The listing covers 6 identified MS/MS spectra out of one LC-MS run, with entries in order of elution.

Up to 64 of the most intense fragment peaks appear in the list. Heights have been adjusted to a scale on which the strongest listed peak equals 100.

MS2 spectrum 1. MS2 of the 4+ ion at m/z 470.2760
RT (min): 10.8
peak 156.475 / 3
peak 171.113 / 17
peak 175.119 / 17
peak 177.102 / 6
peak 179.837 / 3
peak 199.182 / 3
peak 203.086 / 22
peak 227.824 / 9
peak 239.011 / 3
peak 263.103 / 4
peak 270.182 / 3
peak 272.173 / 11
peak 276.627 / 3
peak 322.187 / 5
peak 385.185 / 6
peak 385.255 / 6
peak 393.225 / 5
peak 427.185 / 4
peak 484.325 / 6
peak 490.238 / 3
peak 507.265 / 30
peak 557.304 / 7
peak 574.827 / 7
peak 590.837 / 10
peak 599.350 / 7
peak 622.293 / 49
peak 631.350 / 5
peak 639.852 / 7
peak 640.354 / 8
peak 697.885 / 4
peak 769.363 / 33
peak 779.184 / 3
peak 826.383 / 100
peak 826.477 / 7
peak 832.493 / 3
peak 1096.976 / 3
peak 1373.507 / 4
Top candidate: GLKDIRPLSAEVDVIPR (prob. 90%)
Modified residues: none
Share of listed intensity explained: 18%
Cleavages seen: 7 of 16
Identified fragments:
peak 156.475 / 3 [unassigned]
peak 171.113 / 17 [b2]
peak 175.119 / 17 [y1]
peak 177.102 / 6 [unassigned]
peak 179.837 / 3 [unassigned]
peak 199.182 / 3 [unassigned]
peak 203.086 / 22 [unassigned]
peak 227.824 / 9 [unassigned]
peak 239.011 / 3 [unassigned]
peak 263.103 / 4 [unassigned]
peak 270.182 / 3 [unassigned]
peak 272.173 / 11 [y2]
peak 276.627 / 3 [unassigned]
peak 322.187 / 5 [unassigned]
peak 385.185 / 6 [unassigned]
peak 385.255 / 6 [y3]
peak 393.225 / 5 [unassigned]
peak 427.185 / 4 [unassigned]
peak 484.325 / 6 [y4]
peak 490.238 / 3 [unassigned]
peak 507.265 / 30 [unassigned]
peak 557.304 / 7 [unassigned]
peak 574.827 / 7 [unassigned]
peak 590.837 / 10 [b11^2]
peak 599.350 / 7 [y5]
peak 622.293 / 49 [unassigned]
peak 631.350 / 5 [unassigned]
peak 639.852 / 7 [unassigned]
peak 640.354 / 8 [unassigned]
peak 697.885 / 4 [b13^2]
peak 769.363 / 33 [unassigned]
peak 779.184 / 3 [unassigned]
peak 826.383 / 100 [unassigned]
peak 826.477 / 7 [unassigned]
peak 832.493 / 3 [unassigned]
peak 1096.976 / 3 [unassigned]
peak 1373.507 / 4 [unassigned]

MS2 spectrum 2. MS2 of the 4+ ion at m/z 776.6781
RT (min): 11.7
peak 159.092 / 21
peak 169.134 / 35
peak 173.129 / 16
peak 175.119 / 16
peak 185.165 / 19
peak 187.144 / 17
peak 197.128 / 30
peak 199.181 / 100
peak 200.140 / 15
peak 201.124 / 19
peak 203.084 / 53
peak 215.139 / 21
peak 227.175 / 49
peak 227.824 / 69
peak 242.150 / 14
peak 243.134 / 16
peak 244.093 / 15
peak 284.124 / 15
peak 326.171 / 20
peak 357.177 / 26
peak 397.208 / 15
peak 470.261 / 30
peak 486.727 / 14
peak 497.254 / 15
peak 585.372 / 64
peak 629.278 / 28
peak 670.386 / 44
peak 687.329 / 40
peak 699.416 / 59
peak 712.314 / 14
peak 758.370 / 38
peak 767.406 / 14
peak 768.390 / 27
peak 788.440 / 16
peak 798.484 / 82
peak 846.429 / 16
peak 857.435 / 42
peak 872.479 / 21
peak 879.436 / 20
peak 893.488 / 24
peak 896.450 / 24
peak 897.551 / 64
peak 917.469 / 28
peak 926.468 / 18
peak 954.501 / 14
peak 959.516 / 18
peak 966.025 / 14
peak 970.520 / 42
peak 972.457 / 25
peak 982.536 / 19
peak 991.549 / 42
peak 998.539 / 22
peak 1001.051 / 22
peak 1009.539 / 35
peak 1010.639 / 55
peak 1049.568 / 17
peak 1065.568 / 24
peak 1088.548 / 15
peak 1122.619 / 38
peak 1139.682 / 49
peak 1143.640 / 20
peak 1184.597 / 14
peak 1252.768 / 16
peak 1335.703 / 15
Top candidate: ILQDGAKPADLPVETSDTLELVVNPAAAKK (prob. 90%)
Modified residues: none
Share of listed intensity explained: 57%
Cleavages seen: 12 of 29
Identified fragments:
peak 159.092 / 21 [unassigned]
peak 169.134 / 35 [PV-CO internal]
peak 173.129 / 16 [unassigned]
peak 175.119 / 16 [unassigned]
peak 185.165 / 19 [unassigned]
peak 187.144 / 17 [TL-CO internal]
peak 197.128 / 30 [PV internal]
peak 199.181 / 100 [a2]
peak 200.140 / 15 [AK internal]
peak 201.124 / 19 [unassigned]
peak 203.084 / 53 [unassigned]
peak 215.139 / 21 [TL internal]
peak 227.175 / 49 [b2]
peak 227.824 / 69 [unassigned]
peak 242.150 / 14 [LQ internal]
peak 243.134 / 16 [LE internal]
peak 244.093 / 15 [QD internal]
peak 284.124 / 15 [PAD internal]
peak 326.171 / 20 [DLP internal]
peak 357.177 / 26 [LQD internal]
peak 397.208 / 15 [PADL internal]
peak 470.261 / 30 [b4]
peak 486.727 / 14 [unassigned]
peak 497.254 / 15 [unassigned]
peak 585.372 / 64 [y6]
peak 629.278 / 28 [PVETSD internal]
peak 670.386 / 44 [unassigned]
peak 687.329 / 40 [unassigned]
peak 699.416 / 59 [y7]
peak 712.314 / 14 [unassigned]
peak 758.370 / 38 [unassigned]
peak 767.406 / 14 [unassigned]
peak 768.390 / 27 [unassigned]
peak 788.440 / 16 [unassigned]
peak 798.484 / 82 [y8]
peak 846.429 / 16 [unassigned]
peak 857.435 / 42 [unassigned]
peak 872.479 / 21 [unassigned]
peak 879.436 / 20 [unassigned]
peak 893.488 / 24 [y17^2]
peak 896.450 / 24 [unassigned]
peak 897.551 / 64 [y9]
peak 917.469 / 28 [b18-H2O^2]
peak 926.468 / 18 [b18^2]
peak 954.501 / 14 [unassigned]
peak 959.516 / 18 [unassigned]
peak 966.025 / 14 [unassigned]
peak 970.520 / 42 [unassigned]
peak 972.457 / 25 [unassigned]
peak 982.536 / 19 [y19-H2O^2]
peak 991.549 / 42 [y19^2]
peak 998.539 / 22 [unassigned]
peak 1001.051 / 22 [unassigned]
peak 1009.539 / 35 [b10]
peak 1010.639 / 55 [y10]
peak 1049.568 / 17 [unassigned]
peak 1065.568 / 24 [unassigned]
peak 1088.548 / 15 [unassigned]
peak 1122.619 / 38 [b11]
peak 1139.682 / 49 [y11]
peak 1143.640 / 20 [unassigned]
peak 1184.597 / 14 [unassigned]
peak 1252.768 / 16 [y12]
peak 1335.703 / 15 [b26-NH3^2]

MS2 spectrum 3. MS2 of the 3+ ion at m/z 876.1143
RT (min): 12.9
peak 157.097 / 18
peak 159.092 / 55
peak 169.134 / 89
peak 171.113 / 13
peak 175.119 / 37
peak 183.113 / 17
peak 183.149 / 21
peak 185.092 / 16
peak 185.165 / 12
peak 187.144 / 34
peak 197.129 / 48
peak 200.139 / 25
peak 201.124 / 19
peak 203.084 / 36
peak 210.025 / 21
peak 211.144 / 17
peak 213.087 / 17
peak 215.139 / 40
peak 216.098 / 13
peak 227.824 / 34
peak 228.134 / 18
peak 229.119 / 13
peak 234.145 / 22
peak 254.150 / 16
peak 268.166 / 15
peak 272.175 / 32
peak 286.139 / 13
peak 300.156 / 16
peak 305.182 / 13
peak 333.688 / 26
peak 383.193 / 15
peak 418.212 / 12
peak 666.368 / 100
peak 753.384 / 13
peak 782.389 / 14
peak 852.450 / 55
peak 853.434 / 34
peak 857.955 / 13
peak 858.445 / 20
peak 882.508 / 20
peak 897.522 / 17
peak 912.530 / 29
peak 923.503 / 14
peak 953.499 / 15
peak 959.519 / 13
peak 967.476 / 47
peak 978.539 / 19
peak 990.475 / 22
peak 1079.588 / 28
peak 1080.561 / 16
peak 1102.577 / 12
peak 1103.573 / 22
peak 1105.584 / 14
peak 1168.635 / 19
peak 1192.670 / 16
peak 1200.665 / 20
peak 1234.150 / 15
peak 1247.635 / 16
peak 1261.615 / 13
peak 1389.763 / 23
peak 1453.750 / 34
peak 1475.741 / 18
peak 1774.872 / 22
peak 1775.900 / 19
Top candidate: ITAYADRLIDDLDALDWPSAVHR (prob. 90%)
Modified residues: none
Share of listed intensity explained: 35%
Cleavages seen: 8 of 22
Identified fragments:
peak 157.097 / 18 [unassigned]
peak 159.092 / 55 [immonium W]
peak 169.134 / 89 [unassigned]
peak 171.113 / 13 [unassigned]
peak 175.119 / 37 [y1]
peak 183.113 / 17 [unassigned]
peak 183.149 / 21 [unassigned]
peak 185.092 / 16 [unassigned]
peak 185.165 / 12 [unassigned]
peak 187.144 / 34 [a2]
peak 197.129 / 48 [b2-H2O]
peak 200.139 / 25 [unassigned]
peak 201.124 / 19 [unassigned]
peak 203.084 / 36 [unassigned]
peak 210.025 / 21 [unassigned]
peak 211.144 / 17 [unassigned]
peak 213.087 / 17 [unassigned]
peak 215.139 / 40 [b2]
peak 216.098 / 13 [unassigned]
peak 227.824 / 34 [unassigned]
peak 228.134 / 18 [unassigned]
peak 229.119 / 13 [unassigned]
peak 234.145 / 22 [unassigned]
peak 254.150 / 16 [unassigned]
peak 268.166 / 15 [b3-H2O]
peak 272.175 / 32 [unassigned]
peak 286.139 / 13 [unassigned]
peak 300.156 / 16 [LDA internal]
peak 305.182 / 13 [unassigned]
peak 333.688 / 26 [y6^2]
peak 383.193 / 15 [unassigned]
peak 418.212 / 12 [y7-NH3^2]
peak 666.368 / 100 [y6]
peak 753.384 / 13 [unassigned]
peak 782.389 / 14 [unassigned]
peak 852.450 / 55 [y7]
peak 853.434 / 34 [unassigned]
peak 857.955 / 13 [unassigned]
peak 858.445 / 20 [unassigned]
peak 882.508 / 20 [unassigned]
peak 897.522 / 17 [unassigned]
peak 912.530 / 29 [unassigned]
peak 923.503 / 14 [unassigned]
peak 953.499 / 15 [unassigned]
peak 959.519 / 13 [unassigned]
peak 967.476 / 47 [y8]
peak 978.539 / 19 [unassigned]
peak 990.475 / 22 [unassigned]
peak 1079.588 / 28 [unassigned]
peak 1080.561 / 16 [y9]
peak 1102.577 / 12 [unassigned]
peak 1103.573 / 22 [unassigned]
peak 1105.584 / 14 [unassigned]
peak 1168.635 / 19 [unassigned]
peak 1192.670 / 16 [unassigned]
peak 1200.665 / 20 [unassigned]
peak 1234.150 / 15 [unassigned]
peak 1247.635 / 16 [b11]
peak 1261.615 / 13 [unassigned]
peak 1389.763 / 23 [unassigned]
peak 1453.750 / 34 [unassigned]
peak 1475.741 / 18 [b13]
peak 1774.872 / 22 [unassigned]
peak 1775.900 / 19 [unassigned]

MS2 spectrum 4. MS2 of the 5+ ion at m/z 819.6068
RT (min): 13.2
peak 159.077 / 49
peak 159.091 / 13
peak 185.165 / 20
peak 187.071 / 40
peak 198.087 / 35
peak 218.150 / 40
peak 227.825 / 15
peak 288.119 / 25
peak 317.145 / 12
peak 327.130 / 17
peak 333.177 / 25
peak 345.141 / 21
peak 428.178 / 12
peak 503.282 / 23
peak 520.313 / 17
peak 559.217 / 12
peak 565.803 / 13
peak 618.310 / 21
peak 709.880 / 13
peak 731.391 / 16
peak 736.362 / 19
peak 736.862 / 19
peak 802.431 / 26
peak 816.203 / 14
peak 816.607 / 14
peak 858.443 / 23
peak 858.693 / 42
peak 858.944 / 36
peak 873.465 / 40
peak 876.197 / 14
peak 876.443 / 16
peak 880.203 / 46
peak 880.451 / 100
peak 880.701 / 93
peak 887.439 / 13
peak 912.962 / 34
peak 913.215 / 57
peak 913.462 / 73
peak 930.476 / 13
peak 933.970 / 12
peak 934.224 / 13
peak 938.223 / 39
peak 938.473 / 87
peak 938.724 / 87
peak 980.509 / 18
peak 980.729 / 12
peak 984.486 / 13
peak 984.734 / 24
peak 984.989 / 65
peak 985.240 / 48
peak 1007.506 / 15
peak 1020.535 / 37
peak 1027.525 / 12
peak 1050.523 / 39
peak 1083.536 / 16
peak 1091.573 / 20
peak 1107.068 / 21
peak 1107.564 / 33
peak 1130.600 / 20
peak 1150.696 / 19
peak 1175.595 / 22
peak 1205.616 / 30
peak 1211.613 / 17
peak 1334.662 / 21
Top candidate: GTGETMSGGRPTQAGTALAHLSWEILHENAFAALDAVDAK (prob. 90%)
Modified residues: none
Share of listed intensity explained: 35%
Cleavages seen: 17 of 39
Identified fragments:
peak 159.077 / 49 [b2]
peak 159.091 / 13 [immonium W]
peak 185.165 / 20 [unassigned]
peak 187.071 / 40 [unassigned]
peak 198.087 / 35 [b3-H2O]
peak 218.150 / 40 [y2]
peak 227.825 / 15 [unassigned]
peak 288.119 / 25 [TGE internal]
peak 317.145 / 12 [a4]
peak 327.130 / 17 [b4-H2O]
peak 333.177 / 25 [y3]
peak 345.141 / 21 [b4]
peak 428.178 / 12 [b5-H2O]
peak 503.282 / 23 [y5]
peak 520.313 / 17 [unassigned]
peak 559.217 / 12 [b6-H2O]
peak 565.803 / 13 [unassigned]
peak 618.310 / 21 [y6]
peak 709.880 / 13 [unassigned]
peak 731.391 / 16 [y7]
peak 736.362 / 19 [y14^2]
peak 736.862 / 19 [y14^2 13C]
peak 802.431 / 26 [y8]
peak 816.203 / 14 [parent-NH3^5]
peak 816.607 / 14 [unassigned]
peak 858.443 / 23 [unassigned]
peak 858.693 / 42 [unassigned]
peak 858.944 / 36 [unassigned]
peak 873.465 / 40 [y9]
peak 876.197 / 14 [unassigned]
peak 876.443 / 16 [unassigned]
peak 880.203 / 46 [unassigned]
peak 880.451 / 100 [unassigned]
peak 880.701 / 93 [unassigned]
peak 887.439 / 13 [unassigned]
peak 912.962 / 34 [unassigned]
peak 913.215 / 57 [unassigned]
peak 913.462 / 73 [unassigned]
peak 930.476 / 13 [unassigned]
peak 933.970 / 12 [unassigned]
peak 934.224 / 13 [unassigned]
peak 938.223 / 39 [unassigned]
peak 938.473 / 87 [unassigned]
peak 938.724 / 87 [unassigned]
peak 980.509 / 18 [unassigned]
peak 980.729 / 12 [unassigned]
peak 984.486 / 13 [unassigned]
peak 984.734 / 24 [unassigned]
peak 984.989 / 65 [unassigned]
peak 985.240 / 48 [unassigned]
peak 1007.506 / 15 [unassigned]
peak 1020.535 / 37 [y10]
peak 1027.525 / 12 [unassigned]
peak 1050.523 / 39 [y19^2]
peak 1083.536 / 16 [unassigned]
peak 1091.573 / 20 [y11]
peak 1107.068 / 21 [y20^2]
peak 1107.564 / 33 [y20^2 13C]
peak 1130.600 / 20 [unassigned]
peak 1150.696 / 19 [unassigned]
peak 1175.595 / 22 [y21^2]
peak 1205.616 / 30 [y12]
peak 1211.613 / 17 [unassigned]
peak 1334.662 / 21 [y13]

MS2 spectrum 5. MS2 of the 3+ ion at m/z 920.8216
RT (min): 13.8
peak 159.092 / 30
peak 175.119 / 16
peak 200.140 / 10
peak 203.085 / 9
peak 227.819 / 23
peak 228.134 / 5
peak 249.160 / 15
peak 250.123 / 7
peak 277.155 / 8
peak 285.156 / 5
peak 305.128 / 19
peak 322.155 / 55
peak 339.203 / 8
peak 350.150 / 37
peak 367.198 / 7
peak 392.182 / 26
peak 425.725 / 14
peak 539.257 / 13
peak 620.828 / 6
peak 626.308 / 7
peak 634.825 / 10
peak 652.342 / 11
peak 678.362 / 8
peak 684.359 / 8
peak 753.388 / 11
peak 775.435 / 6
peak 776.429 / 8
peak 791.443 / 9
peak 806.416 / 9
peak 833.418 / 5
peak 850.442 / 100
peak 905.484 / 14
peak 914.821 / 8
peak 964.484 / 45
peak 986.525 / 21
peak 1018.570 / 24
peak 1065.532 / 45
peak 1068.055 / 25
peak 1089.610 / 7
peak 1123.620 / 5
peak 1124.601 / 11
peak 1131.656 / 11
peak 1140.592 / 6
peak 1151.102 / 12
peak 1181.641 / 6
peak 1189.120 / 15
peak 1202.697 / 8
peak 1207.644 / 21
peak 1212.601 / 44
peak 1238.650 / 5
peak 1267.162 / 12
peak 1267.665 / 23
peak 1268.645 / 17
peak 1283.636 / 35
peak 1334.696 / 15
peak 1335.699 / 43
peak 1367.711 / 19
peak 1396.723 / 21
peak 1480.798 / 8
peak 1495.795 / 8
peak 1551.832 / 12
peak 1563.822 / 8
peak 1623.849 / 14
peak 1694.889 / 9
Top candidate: QVGVEIYGGPLLNSWLDRELAFAGR (prob. 90%)
Modified residues: none
Share of listed intensity explained: 18%
Cleavages seen: 7 of 24
Identified fragments:
peak 159.092 / 30 [immonium W]
peak 175.119 / 16 [y1]
peak 200.140 / 10 [a2]
peak 203.085 / 9 [unassigned]
peak 227.819 / 23 [unassigned]
peak 228.134 / 5 [b2]
peak 249.160 / 15 [unassigned]
peak 250.123 / 7 [unassigned]
peak 277.155 / 8 [unassigned]
peak 285.156 / 5 [b3]
peak 305.128 / 19 [unassigned]
peak 322.155 / 55 [unassigned]
peak 339.203 / 8 [unassigned]
peak 350.150 / 37 [unassigned]
peak 367.198 / 7 [b4-NH3]
peak 392.182 / 26 [unassigned]
peak 425.725 / 14 [unassigned]
peak 539.257 / 13 [unassigned]
peak 620.828 / 6 [unassigned]
peak 626.308 / 7 [unassigned]
peak 634.825 / 10 [unassigned]
peak 652.342 / 11 [unassigned]
peak 678.362 / 8 [unassigned]
peak 684.359 / 8 [unassigned]
peak 753.388 / 11 [unassigned]
peak 775.435 / 6 [unassigned]
peak 776.429 / 8 [unassigned]
peak 791.443 / 9 [unassigned]
peak 806.416 / 9 [unassigned]
peak 833.418 / 5 [unassigned]
peak 850.442 / 100 [unassigned]
peak 905.484 / 14 [unassigned]
peak 914.821 / 8 [parent-H2O^3]
peak 964.484 / 45 [unassigned]
peak 986.525 / 21 [y18^2]
peak 1018.570 / 24 [unassigned]
peak 1065.532 / 45 [unassigned]
peak 1068.055 / 25 [y19^2]
peak 1089.610 / 7 [unassigned]
peak 1123.620 / 5 [unassigned]
peak 1124.601 / 11 [y20^2]
peak 1131.656 / 11 [unassigned]
peak 1140.592 / 6 [unassigned]
peak 1151.102 / 12 [unassigned]
peak 1181.641 / 6 [unassigned]
peak 1189.120 / 15 [y21^2]
peak 1202.697 / 8 [unassigned]
peak 1207.644 / 21 [unassigned]
peak 1212.601 / 44 [unassigned]
peak 1238.650 / 5 [y22^2]
peak 1267.162 / 12 [y23^2]
peak 1267.665 / 23 [y23^2 13C]
peak 1268.645 / 17 [unassigned]
peak 1283.636 / 35 [unassigned]
peak 1334.696 / 15 [unassigned]
peak 1335.699 / 43 [unassigned]
peak 1367.711 / 19 [unassigned]
peak 1396.723 / 21 [unassigned]
peak 1480.798 / 8 [unassigned]
peak 1495.795 / 8 [unassigned]
peak 1551.832 / 12 [unassigned]
peak 1563.822 / 8 [unassigned]
peak 1623.849 / 14 [unassigned]
peak 1694.889 / 9 [unassigned]
Likely also present: WYIGGLIEHAGAVLAFTNPTINSYR, charge 3, m/z 921.81; its peaks: b2 350.150, y4 539.257, y5 652.342, y6 753.388, y7 850.442, y8 964.484, y9 1065.532, b10 1140.592, y10 1212.601, b12 1268.645, y11 1283.636, b13 1367.711, y12 1396.723, b14 1480.798, y13 1495.795, b15 1551.832, y15 1623.849, y16 1694.889

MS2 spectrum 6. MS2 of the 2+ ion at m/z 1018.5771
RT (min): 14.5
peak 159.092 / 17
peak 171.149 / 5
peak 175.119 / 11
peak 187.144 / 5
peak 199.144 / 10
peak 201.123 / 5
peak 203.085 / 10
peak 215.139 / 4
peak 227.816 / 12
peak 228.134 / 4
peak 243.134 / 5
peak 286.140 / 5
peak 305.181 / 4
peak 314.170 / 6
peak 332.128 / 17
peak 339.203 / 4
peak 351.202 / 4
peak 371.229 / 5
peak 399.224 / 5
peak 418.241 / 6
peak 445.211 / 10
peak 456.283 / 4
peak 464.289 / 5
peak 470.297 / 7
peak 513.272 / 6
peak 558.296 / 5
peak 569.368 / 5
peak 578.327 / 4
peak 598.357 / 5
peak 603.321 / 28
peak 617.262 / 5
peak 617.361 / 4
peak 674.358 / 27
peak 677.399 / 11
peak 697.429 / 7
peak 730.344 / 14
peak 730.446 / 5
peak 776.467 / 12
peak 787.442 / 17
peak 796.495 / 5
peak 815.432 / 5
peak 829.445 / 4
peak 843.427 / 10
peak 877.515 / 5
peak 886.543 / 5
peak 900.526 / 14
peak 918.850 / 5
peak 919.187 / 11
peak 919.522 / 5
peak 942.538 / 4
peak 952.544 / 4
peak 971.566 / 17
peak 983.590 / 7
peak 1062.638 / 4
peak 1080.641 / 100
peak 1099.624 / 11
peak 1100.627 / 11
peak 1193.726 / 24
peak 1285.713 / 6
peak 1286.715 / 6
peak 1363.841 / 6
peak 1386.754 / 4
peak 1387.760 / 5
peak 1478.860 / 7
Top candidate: MAELLDGILPPGVLNVVTGK (prob. 99%)
Modified residues: none
Share of listed intensity explained: 43%
Cleavages seen: 13 of 19
Identified fragments:
peak 159.092 / 17 [unassigned]
peak 171.149 / 5 [unassigned]
peak 175.119 / 11 [unassigned]
peak 187.144 / 5 [unassigned]
peak 199.144 / 10 [unassigned]
peak 201.123 / 5 [unassigned]
peak 203.085 / 10 [b2]
peak 215.139 / 4 [unassigned]
peak 227.816 / 12 [unassigned]
peak 228.134 / 4 [unassigned]
peak 243.134 / 5 [unassigned]
peak 286.140 / 5 [LDG internal]
peak 305.181 / 4 [y3]
peak 314.170 / 6 [AEL internal]
peak 332.128 / 17 [b3]
peak 339.203 / 4 [unassigned]
peak 351.202 / 4 [PPGV internal]
peak 371.229 / 5 [unassigned]
peak 399.224 / 5 [LLDG internal]
peak 418.241 / 6 [unassigned]
peak 445.211 / 10 [b4]
peak 456.283 / 4 [unassigned]
peak 464.289 / 5 [PPGVL internal]
peak 470.297 / 7 [unassigned]
peak 513.272 / 6 [unassigned]
peak 558.296 / 5 [b5]
peak 569.368 / 5 [unassigned]
peak 578.327 / 4 [PPGVLN internal]
peak 598.357 / 5 [unassigned]
peak 603.321 / 28 [unassigned]
peak 617.262 / 5 [unassigned]
peak 617.361 / 4 [y6]
peak 674.358 / 27 [unassigned]
peak 677.399 / 11 [unassigned]
peak 697.429 / 7 [unassigned]
peak 730.344 / 14 [b7]
peak 730.446 / 5 [y7]
peak 776.467 / 12 [unassigned]
peak 787.442 / 17 [unassigned]
peak 796.495 / 5 [unassigned]
peak 815.432 / 5 [a8]
peak 829.445 / 4 [unassigned]
peak 843.427 / 10 [b8]
peak 877.515 / 5 [unassigned]
peak 886.543 / 5 [y9]
peak 900.526 / 14 [unassigned]
peak 918.850 / 5 [unassigned]
peak 919.187 / 11 [unassigned]
peak 919.522 / 5 [unassigned]
peak 942.538 / 4 [unassigned]
peak 952.544 / 4 [unassigned]
peak 971.566 / 17 [unassigned]
peak 983.590 / 7 [y10]
peak 1062.638 / 4 [y11-H2O]
peak 1080.641 / 100 [y11]
peak 1099.624 / 11 [unassigned]
peak 1100.627 / 11 [unassigned]
peak 1193.726 / 24 [y12]
peak 1285.713 / 6 [unassigned]
peak 1286.715 / 6 [unassigned]
peak 1363.841 / 6 [y14]
peak 1386.754 / 4 [unassigned]
peak 1387.760 / 5 [unassigned]
peak 1478.860 / 7 [y15]

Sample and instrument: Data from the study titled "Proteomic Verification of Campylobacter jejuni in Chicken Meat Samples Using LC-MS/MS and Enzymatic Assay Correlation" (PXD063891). Bacterial colonies isolated from retail chicken meat, screened with a chromogenic hippuricase assay for Campylobacter jejuni, were analysed by shotgun proteomics to verify species identity. Isolates with both positive and negative enzymatic results were included. Sample conditions: material: bacterial colonies isolated from retail chicken meat; medium: selective agar, microaerobic, 37 °C; extract: whole-cell lysate, in-gel trypsin digest. The sample was digested using trypsin. For these measurements the instrument was Orbitrap Exploris 240.